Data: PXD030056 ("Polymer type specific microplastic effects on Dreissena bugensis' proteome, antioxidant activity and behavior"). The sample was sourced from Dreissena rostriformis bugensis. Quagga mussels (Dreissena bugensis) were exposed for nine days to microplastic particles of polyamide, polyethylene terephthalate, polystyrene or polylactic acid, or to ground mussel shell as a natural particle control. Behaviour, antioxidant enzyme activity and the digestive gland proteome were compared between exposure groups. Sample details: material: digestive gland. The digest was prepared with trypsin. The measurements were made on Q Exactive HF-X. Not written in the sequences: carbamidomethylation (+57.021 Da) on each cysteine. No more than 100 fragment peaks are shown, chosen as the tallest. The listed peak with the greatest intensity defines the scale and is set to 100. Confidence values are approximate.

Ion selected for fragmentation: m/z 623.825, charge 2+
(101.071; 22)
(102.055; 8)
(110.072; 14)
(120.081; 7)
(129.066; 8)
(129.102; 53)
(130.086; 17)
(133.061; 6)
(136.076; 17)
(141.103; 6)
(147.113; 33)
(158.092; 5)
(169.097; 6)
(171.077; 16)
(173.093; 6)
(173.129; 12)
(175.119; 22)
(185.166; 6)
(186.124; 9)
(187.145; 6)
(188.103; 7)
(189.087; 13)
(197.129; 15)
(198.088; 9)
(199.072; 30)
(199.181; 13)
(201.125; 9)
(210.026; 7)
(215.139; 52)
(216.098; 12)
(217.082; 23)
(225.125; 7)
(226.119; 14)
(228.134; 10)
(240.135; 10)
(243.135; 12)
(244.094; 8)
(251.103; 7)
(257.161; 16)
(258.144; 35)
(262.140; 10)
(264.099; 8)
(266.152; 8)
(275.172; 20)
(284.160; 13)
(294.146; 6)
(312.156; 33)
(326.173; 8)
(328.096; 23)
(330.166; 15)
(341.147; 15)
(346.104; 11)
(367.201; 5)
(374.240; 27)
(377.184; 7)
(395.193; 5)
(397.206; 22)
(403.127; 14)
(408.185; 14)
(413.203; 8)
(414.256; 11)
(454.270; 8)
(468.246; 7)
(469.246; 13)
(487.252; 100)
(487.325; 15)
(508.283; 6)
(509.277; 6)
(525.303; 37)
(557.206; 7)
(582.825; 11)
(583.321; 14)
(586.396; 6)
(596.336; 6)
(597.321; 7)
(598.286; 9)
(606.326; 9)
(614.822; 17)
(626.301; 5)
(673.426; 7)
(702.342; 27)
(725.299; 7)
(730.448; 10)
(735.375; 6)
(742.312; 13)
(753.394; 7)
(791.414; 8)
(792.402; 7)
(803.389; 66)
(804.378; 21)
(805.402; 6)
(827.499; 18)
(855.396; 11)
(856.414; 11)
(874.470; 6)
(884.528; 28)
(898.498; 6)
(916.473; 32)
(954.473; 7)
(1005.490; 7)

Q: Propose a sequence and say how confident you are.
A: QSM[Oxidation]GPGSVIVQK [high, 99%]

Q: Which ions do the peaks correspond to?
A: y1-H2O (129.102), y2-NH3 (258.144), y1 (147.113), b2-NH3 (199.072), y9 (884.528), y3 (374.240), a1 (101.071), y2 (275.172), y8 (827.499), parent-H2O 2+ (614.822), y1-NH3 (130.086), y2-H2O (257.161), y4 (487.325), b4-NH3 (403.127), b2 (216.098), b3-NH3 (346.104), y8 2+ (414.256), y7 (730.448), b2-H2O (198.088), int. PGSVI (454.270), a2 (188.103), y6 (673.426), b10-H2O (954.473), b6-NH3 (557.206), y5 (586.396)

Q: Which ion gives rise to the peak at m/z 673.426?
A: m/z 673.426 is identified as y6, representing the last 6 residues (SVIVQK), charge 1+.